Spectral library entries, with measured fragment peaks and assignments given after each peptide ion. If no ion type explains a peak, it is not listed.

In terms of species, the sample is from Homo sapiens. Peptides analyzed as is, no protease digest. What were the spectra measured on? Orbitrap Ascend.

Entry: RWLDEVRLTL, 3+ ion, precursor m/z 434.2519
132.102	15	y1+
233.149	9	y2+
245.078	6	DE internal
315.194	7	a2+
343.188	19	b2+
428.278	39	a3+
456.272	38	b3+
470.311	5	VRLT internal
484.324	4	y4-H2O+
485.310	4	y4-NH3+
502.335	50	y4+
554.268	4	b4-NH3+
571.300	62	b4+
601.403	57	y5+
672.348	7	a5+
682.337	4	b5-H2O+
700.342	55	b5+
712.437	10	y6-H2O+
730.447	34	y6+
799.412	8	b6+
845.472	24	y7+
927.516	12	a7+
937.497	16	b7-H2O+
938.481	4	b7-NH3+
955.511	100	b7+
1040.603	20	a8+
1068.593	23	b8+
1151.632	67	b9-H2O+
1169.641	61	b9+
ID confidence: 99%